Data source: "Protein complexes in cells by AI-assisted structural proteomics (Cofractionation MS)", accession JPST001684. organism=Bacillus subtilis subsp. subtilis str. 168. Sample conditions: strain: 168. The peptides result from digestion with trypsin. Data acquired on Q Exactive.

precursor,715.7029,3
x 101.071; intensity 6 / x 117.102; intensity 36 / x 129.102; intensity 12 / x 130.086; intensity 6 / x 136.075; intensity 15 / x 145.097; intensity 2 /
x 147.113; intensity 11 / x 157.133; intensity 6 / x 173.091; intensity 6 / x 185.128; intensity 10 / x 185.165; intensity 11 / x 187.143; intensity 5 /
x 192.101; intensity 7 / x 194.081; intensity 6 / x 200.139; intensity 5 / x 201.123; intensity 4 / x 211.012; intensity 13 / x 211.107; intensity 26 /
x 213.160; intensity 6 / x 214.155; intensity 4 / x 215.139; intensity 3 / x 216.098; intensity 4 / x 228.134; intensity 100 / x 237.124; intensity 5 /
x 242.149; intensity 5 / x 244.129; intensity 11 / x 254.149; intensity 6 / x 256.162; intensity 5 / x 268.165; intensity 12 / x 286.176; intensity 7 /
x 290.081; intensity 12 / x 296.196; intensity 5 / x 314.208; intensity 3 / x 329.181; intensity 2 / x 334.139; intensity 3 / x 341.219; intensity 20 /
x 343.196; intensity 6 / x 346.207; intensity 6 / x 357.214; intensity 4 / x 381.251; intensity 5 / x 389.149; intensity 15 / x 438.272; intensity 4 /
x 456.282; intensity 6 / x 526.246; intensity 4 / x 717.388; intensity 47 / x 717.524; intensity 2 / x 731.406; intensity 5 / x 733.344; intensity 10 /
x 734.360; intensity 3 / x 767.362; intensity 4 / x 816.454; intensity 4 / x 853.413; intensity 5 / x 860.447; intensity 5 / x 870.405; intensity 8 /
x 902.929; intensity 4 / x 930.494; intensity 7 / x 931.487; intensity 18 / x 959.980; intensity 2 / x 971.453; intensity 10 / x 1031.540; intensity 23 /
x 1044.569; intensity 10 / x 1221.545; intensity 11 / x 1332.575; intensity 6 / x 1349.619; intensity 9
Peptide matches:
1. VQIVTAALQSYTHGTNDAQK, probability 0.99
Mods: none | Formula: C92H149N27O32 | Calculated monoisotopic mass: 2144.0862 Da | Mass error: +0.3 ppm | Species: Bacillus subtilis | Residues the ladder does not order: V1-Q2, T5-A6, A7-L8, S10-Y11, G14-D17, A18-Q19
Peaks accounted for:
m/z 101.071: Imm-Q
m/z 129.102: y_1-H2O
m/z 130.086: y_1-NH3
m/z 136.075: Imm-Y
m/z 147.113: y_1
m/z 200.139: a_2
m/z 211.107: b_2-NH3
m/z 228.134: b_2
m/z 244.129: int TAA
m/z 296.196: int IVT-H2O
m/z 314.208: int IVT
m/z 329.181: y_3-NH3
m/z 341.219: b_3
m/z 343.196: int VTAA
m/z 346.207: y_3
m/z 357.214: int TAAL
m/z 733.344: y_7
m/z 767.362: y_14^2
m/z 853.413: y_16^2
m/z 870.405: y_8
m/z 902.929: y_17^2
m/z 971.453: y_9
m/z 1221.545: y_11
m/z 1332.575: y_12-NH3
m/z 1349.619: y_12